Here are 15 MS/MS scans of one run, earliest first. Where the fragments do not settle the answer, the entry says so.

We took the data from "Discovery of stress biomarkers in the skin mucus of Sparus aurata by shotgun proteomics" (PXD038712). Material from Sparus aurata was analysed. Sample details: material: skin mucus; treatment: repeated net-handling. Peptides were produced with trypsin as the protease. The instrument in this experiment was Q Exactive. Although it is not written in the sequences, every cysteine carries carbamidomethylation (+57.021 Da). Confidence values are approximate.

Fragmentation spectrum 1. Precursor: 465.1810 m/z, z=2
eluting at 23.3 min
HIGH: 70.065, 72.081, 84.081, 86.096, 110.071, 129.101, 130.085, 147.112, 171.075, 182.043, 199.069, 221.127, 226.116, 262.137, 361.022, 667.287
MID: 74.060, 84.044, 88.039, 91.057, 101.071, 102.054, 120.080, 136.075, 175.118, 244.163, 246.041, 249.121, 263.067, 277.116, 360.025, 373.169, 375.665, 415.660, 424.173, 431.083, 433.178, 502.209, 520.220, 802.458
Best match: DM(+15.99)FEEDK - 99%
Modified residues: oxidation on M2 | Backbone bonds with an ion: 4 of 6 | Residues the ladder does not order: D1-M2
Fragment annotation:
  84.04 imm(E-H2O)
  84.08 imm(K-NH3)
  88.04 a1
  102.05 imm(E)
  120.08 imm(F)
  129.10 y1-H2O
  130.09 y1-NH3
  147.11 y1
  199.07 b2-CH4SO
  262.14 y2
  263.07 b2
  373.17 y3-H2O
  433.18 p-CH4SO^2
  502.21 y4-H2O
  520.22 y4
  667.29 y5

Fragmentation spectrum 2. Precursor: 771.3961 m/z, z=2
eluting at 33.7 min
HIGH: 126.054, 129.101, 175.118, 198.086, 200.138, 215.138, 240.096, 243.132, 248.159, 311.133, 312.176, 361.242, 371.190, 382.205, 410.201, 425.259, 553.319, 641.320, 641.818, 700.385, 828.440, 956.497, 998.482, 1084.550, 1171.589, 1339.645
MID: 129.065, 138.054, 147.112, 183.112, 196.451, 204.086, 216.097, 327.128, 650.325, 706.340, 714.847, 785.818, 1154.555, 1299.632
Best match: IEQSQQQFQIHR - 99%
Modified residues: none | Backbone bonds with an ion: 11 of 11 | Residues the ladder does not order: none
Fragment annotation:
  175.12 y1
  198.09 int(QS-H2O)
  215.14 a2
  216.10 int(QS)
  243.13 b2
  312.18 y2
  371.19 b3
  425.26 y3
  553.32 y4
  641.32 y10-H2O^2
  641.82 y10-NH3^2
  650.33 y10^2
  700.39 y5
  706.34 y11-NH3^2
  714.85 y11^2
  828.44 y6
  956.50 y7
  1084.55 y8
  1154.56 y9-NH3
  1171.59 y9

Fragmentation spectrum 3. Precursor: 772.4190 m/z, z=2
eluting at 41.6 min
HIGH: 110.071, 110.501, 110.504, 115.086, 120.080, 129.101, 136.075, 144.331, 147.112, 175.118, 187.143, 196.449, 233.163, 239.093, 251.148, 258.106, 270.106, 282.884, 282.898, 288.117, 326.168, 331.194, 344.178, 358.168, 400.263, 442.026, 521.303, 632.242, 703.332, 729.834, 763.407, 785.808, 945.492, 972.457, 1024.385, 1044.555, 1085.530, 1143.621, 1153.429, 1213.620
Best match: EGTIVVTRVEEPSK - 90%
Modified residues: none | Backbone bonds with an ion: 6 of 13 | Residues the ladder does not order: E1-T3, T7-E11, P12-S13
Fragment annotation:
  129.10 y1-H2O
  147.11 y1
  270.11 b3-H2O
  288.12 b3
  331.19 y3
  763.41 p-H2O^2
  945.49 y8
  1044.56 y9
  1143.62 y10
  1213.62 b11

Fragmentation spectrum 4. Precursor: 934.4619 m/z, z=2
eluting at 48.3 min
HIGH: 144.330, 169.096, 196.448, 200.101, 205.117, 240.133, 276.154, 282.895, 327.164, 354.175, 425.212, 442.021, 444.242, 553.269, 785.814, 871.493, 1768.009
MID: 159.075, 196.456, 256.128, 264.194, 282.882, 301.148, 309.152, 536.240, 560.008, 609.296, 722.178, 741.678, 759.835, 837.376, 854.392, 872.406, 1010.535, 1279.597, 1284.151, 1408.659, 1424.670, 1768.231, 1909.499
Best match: QATPTTASNPQQAQPAASV - 90%
Modified residues: none | Backbone bonds with an ion: 6 of 18 | Residues the ladder does not order: Q1-A2, P4-N9, P10-Q14, P15-A16, S18-V19
Fragment annotation:
  200.10 b2
  205.12 y2
  240.13 int(PAA)
  276.15 y3
  301.15 b3
  327.16 int(PAAS)
  354.18 int(PQQ)
  425.21 int(PQQA)
  444.24 y5
  553.27 int(PQQAQ)
  854.39 b9-H2O
  872.41 b9
  1424.67 b14

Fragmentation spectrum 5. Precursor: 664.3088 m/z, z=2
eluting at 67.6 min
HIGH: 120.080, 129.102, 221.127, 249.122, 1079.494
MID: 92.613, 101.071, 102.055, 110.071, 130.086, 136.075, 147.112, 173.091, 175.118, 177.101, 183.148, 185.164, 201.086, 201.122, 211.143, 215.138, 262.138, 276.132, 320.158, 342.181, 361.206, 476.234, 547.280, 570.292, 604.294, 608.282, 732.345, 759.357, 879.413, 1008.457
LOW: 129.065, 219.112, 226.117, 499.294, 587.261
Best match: TFAEFQQDVDK - 99%
Modified residues: none | Backbone bonds with an ion: 9 of 10 | Residues the ladder does not order: T1-F2
Fragment annotation:
  101.07 imm(Q)
  102.06 imm(E)
  120.08 imm(F)
  129.10 y1-H2O
  130.09 y1-NH3
  147.11 y1
  173.09 int(AE-CO)
  201.09 int(AE)
  219.11 int(FA)
  221.13 a2
  249.12 b2
  262.14 y2
  276.13 int(FQ)
  320.16 b3
  361.21 y3
  476.23 y4
  587.26 y5-NH3
  604.29 y5
  732.35 y6
  879.41 y7
  1008.46 y8
  1079.49 y9

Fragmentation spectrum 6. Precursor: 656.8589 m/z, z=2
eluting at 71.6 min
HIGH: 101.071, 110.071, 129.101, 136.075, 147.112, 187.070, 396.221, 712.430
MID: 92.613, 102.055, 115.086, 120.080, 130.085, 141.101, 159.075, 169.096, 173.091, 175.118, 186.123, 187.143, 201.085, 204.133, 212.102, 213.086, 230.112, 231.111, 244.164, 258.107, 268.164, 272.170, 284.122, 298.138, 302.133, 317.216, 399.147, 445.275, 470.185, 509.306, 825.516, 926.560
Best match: ADAETLPAVQIGK - 99%
Modified residues: none | Backbone bonds with an ion: 9 of 12 | Residues the ladder does not order: A1-D2, P7-V9
Fragment annotation:
  101.07 imm(Q)
  102.06 imm(E)
  129.10 y1-H2O
  130.09 y1-NH3
  141.10 int(PA-CO)
  147.11 y1
  159.08 a2
  169.10 int(PA)
  173.09 int(AE-CO)
  186.12 y2-H2O
  187.07 b2
  201.09 int(AE)
  204.13 y2
  230.11 a3
  258.11 b3
  268.16 int(PAV)
  284.12 int(AET-H2O)
  302.13 int(AET)
  317.22 y3
  396.22 int(PAVQ)
  445.28 y4
  470.19 b5-H2O
  509.31 int(PAVQI)
  712.43 y7
  825.52 y8
  926.56 y9

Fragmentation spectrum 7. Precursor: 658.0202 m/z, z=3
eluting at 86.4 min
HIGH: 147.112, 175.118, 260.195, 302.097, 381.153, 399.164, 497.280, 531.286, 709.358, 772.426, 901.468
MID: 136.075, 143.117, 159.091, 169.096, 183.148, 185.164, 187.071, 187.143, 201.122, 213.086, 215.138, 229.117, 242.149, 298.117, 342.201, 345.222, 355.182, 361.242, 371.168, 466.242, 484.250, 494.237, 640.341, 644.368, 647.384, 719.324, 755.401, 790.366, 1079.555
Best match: KPWPITGGQNLAPDPPQR - 60%
Fragment annotation:
  159.09 imm(W)
  175.12 y1
  355.18 y6^2
  497.28 y4
  709.36 y6
  1079.56 b10

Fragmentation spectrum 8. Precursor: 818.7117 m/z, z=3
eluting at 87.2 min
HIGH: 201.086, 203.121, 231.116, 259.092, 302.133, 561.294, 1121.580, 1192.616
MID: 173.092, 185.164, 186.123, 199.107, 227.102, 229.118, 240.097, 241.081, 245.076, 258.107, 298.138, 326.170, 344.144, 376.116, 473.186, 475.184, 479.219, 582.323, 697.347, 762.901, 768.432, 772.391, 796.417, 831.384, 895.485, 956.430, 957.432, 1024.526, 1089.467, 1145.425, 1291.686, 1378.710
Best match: VMEDVEEDESVAPEVVDSYGKK - 99%
Modified residues: none | Backbone bonds with an ion: 11 of 21 | Residues the ladder does not order: V1-M2, E3-D4, V5-E9, S18-K22
Fragment annotation:
  186.12 int(GK)
  199.11 int(PE-CO)
  203.12 a2
  227.10 int(PE)
  229.12 int(VE)
  231.12 b2
  241.08 int(EE-H2O)
  245.08 int(ED)
  259.09 int(EE)
  298.14 int(APE)
  302.13 int(VDS)
  326.17 int(PEV)
  344.14 int(EDV)
  376.12 int(MED)
  473.19 int(EDVE)
  475.18 b4
  561.29 y10^2
  582.32 y5
  697.35 y6
  796.42 y7
  895.49 y8
  1024.53 y9
  1121.58 y10
  1145.43 b10-H2O
  1192.62 y11
  1291.69 y12
  1378.71 y13

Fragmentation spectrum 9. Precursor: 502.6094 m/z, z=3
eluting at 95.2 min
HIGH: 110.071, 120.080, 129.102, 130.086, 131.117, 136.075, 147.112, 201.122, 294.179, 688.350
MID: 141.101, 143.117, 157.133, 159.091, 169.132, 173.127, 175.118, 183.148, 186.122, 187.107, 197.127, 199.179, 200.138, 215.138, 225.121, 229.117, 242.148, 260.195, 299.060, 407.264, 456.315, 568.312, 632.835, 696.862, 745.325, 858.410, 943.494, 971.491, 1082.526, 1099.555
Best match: LQEACRDILLFK - 99%
Modified residues: only the fixed ones | Backbone bonds with an ion: 6 of 11 | Residues the ladder does not order: A4-L9
Fragment annotation:
  120.08 imm(F)
  129.10 y1-H2O
  130.09 y1-NH3
  147.11 y1
  201.12 int(DI-CO)
  225.12 b2-NH3
  229.12 int(DI)
  242.15 b2
  294.18 y2
  407.26 y3
  568.31 y9^2
  632.84 y10^2
  688.35 y11-NH3^2
  696.86 y11^2
  1082.53 b9-NH3
  1099.56 b9

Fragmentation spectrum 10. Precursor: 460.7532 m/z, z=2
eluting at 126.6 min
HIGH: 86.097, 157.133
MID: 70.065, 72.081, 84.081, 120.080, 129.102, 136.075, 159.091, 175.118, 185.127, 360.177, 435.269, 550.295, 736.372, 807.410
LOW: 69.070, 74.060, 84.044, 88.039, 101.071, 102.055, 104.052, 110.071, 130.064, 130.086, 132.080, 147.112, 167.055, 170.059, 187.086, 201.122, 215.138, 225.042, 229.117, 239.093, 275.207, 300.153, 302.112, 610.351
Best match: LAWDFLR - 99%
Modified residues: none | Backbone bonds with an ion: 5 of 6 | Residues the ladder does not order: F5-L6
Fragment annotation:
  86.10 imm(L/I)
  88.04 imm(D)
  120.08 imm(F)
  157.13 a2
  159.09 imm(W)
  175.12 y1
  185.13 b2
  302.11 int(WD)
  360.18 y5-NH3^2
  435.27 y3
  550.30 y4
  736.37 y5
  807.41 y6

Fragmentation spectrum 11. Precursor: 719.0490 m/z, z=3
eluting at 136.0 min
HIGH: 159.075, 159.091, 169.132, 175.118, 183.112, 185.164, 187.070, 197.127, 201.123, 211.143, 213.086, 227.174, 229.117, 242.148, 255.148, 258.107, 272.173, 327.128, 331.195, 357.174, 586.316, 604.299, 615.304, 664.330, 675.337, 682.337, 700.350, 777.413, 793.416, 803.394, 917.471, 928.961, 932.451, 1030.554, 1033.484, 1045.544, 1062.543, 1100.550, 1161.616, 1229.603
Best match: DAETGLLILPVTEQAAQTER - 90%
Modified residues: none | Backbone bonds with an ion: 8 of 19 | Residues the ladder does not order: D1-A2, E3-L7, P10-V11, T12-E13, A16-E19
Fragment annotation:
  159.08 a2
  175.12 y1
  187.07 b2
  604.30 y5
  615.30 y11^2
  675.34 y6
  682.34 b7-H2O
  700.35 b7
  803.39 y7
  1033.48 y9
  1229.60 y11

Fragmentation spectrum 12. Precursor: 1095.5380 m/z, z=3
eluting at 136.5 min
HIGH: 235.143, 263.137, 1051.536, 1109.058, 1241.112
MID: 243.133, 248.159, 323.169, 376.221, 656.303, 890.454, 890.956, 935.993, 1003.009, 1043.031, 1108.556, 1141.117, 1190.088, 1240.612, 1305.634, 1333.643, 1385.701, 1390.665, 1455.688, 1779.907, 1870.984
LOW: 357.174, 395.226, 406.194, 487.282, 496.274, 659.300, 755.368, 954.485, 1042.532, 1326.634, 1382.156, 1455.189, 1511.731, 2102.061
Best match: VYLENGETYNPPQPTVRPLMTEVCTFTK - 99%
Modified residues: only the fixed ones | Backbone bonds with an ion: 17 of 27 | Residues the ladder does not order: V1-Y2, G6-E7, P14-R17, P18-E22, T27-K28
Fragment annotation:
  235.14 a2
  243.13 int(LE)
  248.16 y2
  263.14 b2
  323.17 int(PPQ)
  357.17 int(LEN)
  376.22 b3
  395.23 y3
  406.19 int(YLE)
  496.27 y4
  656.30 y5
  659.30 b6-NH3
  755.37 y6
  890.45 y15^2
  890.96 y15^2 iso1
  954.49 y16^2
  1003.01 y17^2
  1042.53 y18-H2O^2
  1043.03 y18-NH3^2
  1051.54 y18^2
  1108.56 y19^2
  1109.06 y19^2 iso1
  1190.09 y20^2
  1240.61 y21^2
  1241.11 y21^2 iso1
  1326.63 y11
  1333.64 y23^2
  1382.16 y24-NH3^2
  1390.67 y24^2
  1455.19 y25^2
  1455.69 y25^2 iso1
  1511.73 y26^2
  1779.91 y15
  2102.06 y18

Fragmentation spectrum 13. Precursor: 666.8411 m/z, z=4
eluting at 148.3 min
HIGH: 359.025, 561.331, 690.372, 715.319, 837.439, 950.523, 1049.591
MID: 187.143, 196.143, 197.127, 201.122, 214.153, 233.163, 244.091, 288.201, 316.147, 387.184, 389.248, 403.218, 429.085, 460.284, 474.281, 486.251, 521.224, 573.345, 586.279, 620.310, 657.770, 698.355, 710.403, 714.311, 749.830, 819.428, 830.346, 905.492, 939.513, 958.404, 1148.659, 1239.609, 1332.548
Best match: KVGDDAEDQTASDLAVVLFETATLR - 99%
Modified residues: none | Backbone bonds with an ion: 14 of 24 | Residues the ladder does not order: K1-A6, T10-D13, L14-A15, L24-R25
Fragment annotation:
  244.09 int(DQ)
  288.20 y2
  316.15 int(SDL)
  387.18 int(ASDL)
  389.25 y3
  460.28 y4
  521.22 b10-H2O^2
  561.33 y5
  586.28 b6
  657.77 b13-H2O^2
  690.37 y6
  714.31 b14-H2O^2
  715.32 b7
  749.83 b15-H2O^2
  819.43 y7-H2O
  830.35 b8
  837.44 y7
  950.52 y8
  958.40 b9
  1049.59 y9
  1148.66 y10
  1332.55 b13
Another precursor seems to contribute: QLFSPLHALNFGVGGDATQHVLWR (4+, m/z 666.60): y3 474.28, y4 573.35, y5 710.40, y7 939.51, y11 1239.61

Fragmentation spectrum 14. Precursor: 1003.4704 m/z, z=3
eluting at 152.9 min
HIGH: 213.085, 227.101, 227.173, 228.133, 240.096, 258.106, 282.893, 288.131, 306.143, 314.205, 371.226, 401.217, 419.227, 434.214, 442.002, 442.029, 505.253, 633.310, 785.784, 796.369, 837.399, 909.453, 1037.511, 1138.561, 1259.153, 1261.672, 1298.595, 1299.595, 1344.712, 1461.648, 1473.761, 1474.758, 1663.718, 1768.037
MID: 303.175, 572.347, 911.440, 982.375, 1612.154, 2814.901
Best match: SLLGVFEEDTAAISNYCTQLYQAMQR - 90%
Modified residues: only the fixed ones | Backbone bonds with an ion: 12 of 25 | Residues the ladder does not order: S1-L3, V5-N15, Q25-R26
Fragment annotation:
  303.18 y2
  314.21 b3
  371.23 b4
  434.21 y3
  505.25 y4
  633.31 y5
  796.37 y6
  909.45 y7
  1037.51 y8
  1138.56 y9
  1298.60 y10
  1299.60 y10 iso1
  1461.65 y11

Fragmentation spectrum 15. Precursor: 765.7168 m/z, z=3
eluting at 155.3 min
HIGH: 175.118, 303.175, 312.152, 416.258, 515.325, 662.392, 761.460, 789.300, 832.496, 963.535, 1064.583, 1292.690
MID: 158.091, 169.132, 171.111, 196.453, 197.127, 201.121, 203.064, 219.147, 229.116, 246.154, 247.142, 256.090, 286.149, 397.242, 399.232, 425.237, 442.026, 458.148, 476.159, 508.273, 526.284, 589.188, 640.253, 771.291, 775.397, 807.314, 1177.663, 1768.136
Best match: DSDGTMSLPVDITMAVFVIGAR - 99%
Modified residues: none | Backbone bonds with an ion: 15 of 21 | Residues the ladder does not order: D1-S2, D3-T5, M6-L8, P9-V10
Fragment annotation:
  158.09 y1-NH3
  169.13 int(PV-CO)
  171.11 int(AV)
  175.12 y1
  197.13 int(PV)
  201.12 int(SL)
  203.06 b2
  219.15 int(VF-CO)
  229.12 int(DI)
  246.15 y2
  247.14 int(VF)
  286.15 y3-NH3
  303.18 y3
  312.15 int(PVD)
  397.24 int(SLPV)
  399.23 y4-NH3
  416.26 y4
  425.24 int(LPVD)
  458.15 b5-H2O
  476.16 b5
  515.33 y5
  526.28 int(PVDIT)
  589.19 b6-H2O
  662.39 y6
  761.46 y7
  789.30 b8-H2O
  807.31 b8
  832.50 y8
  963.54 y9
  1064.58 y10
  1177.66 y11
  1292.69 y12